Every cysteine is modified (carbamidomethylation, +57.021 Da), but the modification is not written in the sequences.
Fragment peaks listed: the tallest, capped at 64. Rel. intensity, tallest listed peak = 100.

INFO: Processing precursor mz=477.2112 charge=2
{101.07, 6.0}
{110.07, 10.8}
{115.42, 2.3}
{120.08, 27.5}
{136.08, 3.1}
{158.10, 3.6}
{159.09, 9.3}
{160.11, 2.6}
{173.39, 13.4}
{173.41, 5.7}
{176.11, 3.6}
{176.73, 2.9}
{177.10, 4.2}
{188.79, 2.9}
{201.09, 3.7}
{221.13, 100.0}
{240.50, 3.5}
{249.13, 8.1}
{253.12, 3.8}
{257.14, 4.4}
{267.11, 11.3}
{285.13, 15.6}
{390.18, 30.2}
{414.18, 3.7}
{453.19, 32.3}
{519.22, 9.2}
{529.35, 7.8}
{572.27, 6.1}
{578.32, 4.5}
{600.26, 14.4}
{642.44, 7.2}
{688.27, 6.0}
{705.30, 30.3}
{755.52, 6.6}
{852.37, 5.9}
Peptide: TFWEHFS - 99%
Mods: none
Formula: C47H56N10O12
Monoisotopic mass: 952.4079 Da
Backbone bonds with an ion: 5 of 6
Protein: Cytochrome c oxidase subunit 1 (ctaD2, A0A0D8FS82)
Protein's organism: Ferrimicrobium acidiphilum
Observed mass: 952.408 Da
Specificity: one end was not made by the enzyme
Residues the ladder does not order: F6-S7
Fragment ions:
immonium H 110.07
immonium F 120.08
immonium W 159.09
a2 221.13
b2 249.13
y2 253.12
int(HF-CO) 257.14
int(EH) 267.11
int(HF) 285.13
y3 390.18
int(EHF) 414.18
int(WEH) 453.19
y4 519.22
int(FWEH) 600.26
y5 705.30
y6 852.37

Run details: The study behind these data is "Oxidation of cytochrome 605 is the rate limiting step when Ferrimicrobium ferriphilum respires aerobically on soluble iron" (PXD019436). Sample species: Ferrimicrobium acidiphilum DSM 19497. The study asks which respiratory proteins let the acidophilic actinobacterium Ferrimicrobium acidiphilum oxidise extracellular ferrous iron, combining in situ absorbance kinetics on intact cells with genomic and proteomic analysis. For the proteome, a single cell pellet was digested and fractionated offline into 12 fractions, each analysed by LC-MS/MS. Recorded for this sample: run type: fraction series; strain: DSM 19497; material: cells; fraction: basic reverse phase fraction 12. The digest was prepared with trypsin. Fragment spectra were generated by HCD and measured on Orbitrap Fusion.